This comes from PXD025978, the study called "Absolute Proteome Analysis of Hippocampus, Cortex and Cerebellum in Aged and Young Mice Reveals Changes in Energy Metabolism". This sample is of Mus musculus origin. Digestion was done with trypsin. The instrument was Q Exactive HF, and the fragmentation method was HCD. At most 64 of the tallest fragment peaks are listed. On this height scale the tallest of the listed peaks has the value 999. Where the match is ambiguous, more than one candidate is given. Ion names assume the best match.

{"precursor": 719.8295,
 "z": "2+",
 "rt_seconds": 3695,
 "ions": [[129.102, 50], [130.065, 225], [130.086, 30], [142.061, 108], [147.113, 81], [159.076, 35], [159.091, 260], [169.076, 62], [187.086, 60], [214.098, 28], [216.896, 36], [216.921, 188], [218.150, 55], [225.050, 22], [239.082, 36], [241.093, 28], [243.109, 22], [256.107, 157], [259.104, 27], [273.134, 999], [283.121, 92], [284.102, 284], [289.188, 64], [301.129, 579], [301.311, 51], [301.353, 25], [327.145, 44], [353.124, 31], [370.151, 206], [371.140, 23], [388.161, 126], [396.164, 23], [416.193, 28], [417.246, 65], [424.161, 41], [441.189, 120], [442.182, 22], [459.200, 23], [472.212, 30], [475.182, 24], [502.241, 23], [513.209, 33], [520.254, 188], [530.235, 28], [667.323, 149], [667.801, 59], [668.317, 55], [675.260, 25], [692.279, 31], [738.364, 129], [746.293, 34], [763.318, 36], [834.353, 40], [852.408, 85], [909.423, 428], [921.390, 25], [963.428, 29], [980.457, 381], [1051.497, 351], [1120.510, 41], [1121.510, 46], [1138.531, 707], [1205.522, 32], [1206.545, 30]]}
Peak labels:
* 273.134 = a2
* 1138.531 = y12
* 301.129 = b2
* 909.423 = y9
* 980.457 = y10
* 1051.497 = y11
* 284.102 = b2-NH3
* 159.091 = immonium W
* 370.151 = b3-H2O
* 520.254 = y5
* 667.323 = y6
* 738.364 = y7
* 388.161 = b3
* 441.189 = b4-H2O
* 283.121 = b2-H2O
* 852.408 = y8
* 147.113 = y1
* 417.246 = y4
* 289.188 = y3
* 218.150 = y2
* 129.102 = y1-H2O
* 1121.510 = y12-NH3
* 1120.510 = y12-H2O
* 159.076 = internal SA
* 513.209 = b5-NH3
* 130.086 = y1-NH3
* 963.428 = y10-NH3
* 416.193 = internal WSAA
* 530.235 = b5
* 459.200 = b4
* 502.241 = a5
* 243.109 = internal AGN
Candidate sequences:
1. NWSAAGNAFCQAAK | 99%
Modifications: none; Calculated monoisotopic mass: 1437.6459 Da; Precursor error: -1.0 ppm; Bond coverage: 12 of 13; Source protein: Beta-soluble NSF attachment protein (Napb, P28663); Protein positions: 57-70; Protein's organism: Mus musculus; Observed mass: 1437.644 Da; Residues whose order the peaks leave open: N1-W2